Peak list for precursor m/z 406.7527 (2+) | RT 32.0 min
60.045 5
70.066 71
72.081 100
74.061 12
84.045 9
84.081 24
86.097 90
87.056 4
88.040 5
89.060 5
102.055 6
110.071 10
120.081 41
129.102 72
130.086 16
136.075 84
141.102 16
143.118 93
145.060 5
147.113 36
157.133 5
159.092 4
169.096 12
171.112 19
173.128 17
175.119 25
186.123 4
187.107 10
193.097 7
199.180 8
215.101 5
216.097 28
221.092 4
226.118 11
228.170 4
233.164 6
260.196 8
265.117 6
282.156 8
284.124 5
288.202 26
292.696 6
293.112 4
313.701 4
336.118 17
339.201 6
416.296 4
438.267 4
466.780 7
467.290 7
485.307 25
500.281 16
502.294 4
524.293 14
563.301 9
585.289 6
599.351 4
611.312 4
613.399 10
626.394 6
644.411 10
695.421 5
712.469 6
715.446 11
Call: PADLLKR
Confidence: 30%
Lower-ranked matches: something unlisted 70%
Measured neutral mass: 811.491 Da
Peak annotations:
- Imm-L/I, 86.097
- Imm-P, 70.066
- y1, 175.119
- Imm-K-NH3, 84.081
- a2, 141.102
- b2, 169.096
- y6, 715.446
- y5, 644.411
- y5-H2O, 626.394
- Imm-D, 88.040
- b3, 284.124
- y5-H2O(2+), 313.701
- y3, 416.296

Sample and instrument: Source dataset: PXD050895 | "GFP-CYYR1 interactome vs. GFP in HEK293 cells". The biological material was derived from Homo sapiens. Enzymatic digestion was performed using trypsin. Measured on Q Exactive HF-X (HCD).